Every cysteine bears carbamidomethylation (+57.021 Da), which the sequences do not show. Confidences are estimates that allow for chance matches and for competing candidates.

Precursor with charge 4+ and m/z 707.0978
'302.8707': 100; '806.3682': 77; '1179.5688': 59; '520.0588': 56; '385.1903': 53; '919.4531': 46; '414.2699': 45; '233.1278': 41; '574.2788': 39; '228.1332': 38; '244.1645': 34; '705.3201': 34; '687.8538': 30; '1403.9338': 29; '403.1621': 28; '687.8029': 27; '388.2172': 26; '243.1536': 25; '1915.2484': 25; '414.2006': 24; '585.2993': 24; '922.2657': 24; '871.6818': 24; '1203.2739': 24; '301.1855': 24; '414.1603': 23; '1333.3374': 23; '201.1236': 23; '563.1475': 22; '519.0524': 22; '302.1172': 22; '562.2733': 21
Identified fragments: 244.1645 (y2 +PK), 301.1855 (y3 +G), 388.2172 (y4 +S), 574.2788 (y6 +DA), 705.3201 (y7 +M), 806.3682 (y8 +T), 919.4531 (y9 +L), 1179.5688 (y11 +PY), 403.1621 (internal-CEL)
Suggested sequence: AKCELSSSVQTDINLPYLTMDASGPK
Est. probability: 0.90
Modifications: only the fixed ones; Calculated mass: 2824.3623 Da; Error: -0.1 ppm; Share of listed intensity explained: 33%; Taxon: Mus musculus; Observed mass: 2824.362 Da

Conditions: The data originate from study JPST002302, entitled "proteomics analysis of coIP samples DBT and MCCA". This sample is of Mus musculus origin. Sample conditions: genotype: wild type; treatment: IgG control pull-down. Protein cleavage by trypsin. Spectra from Q Exactive, fragmentation method HCD.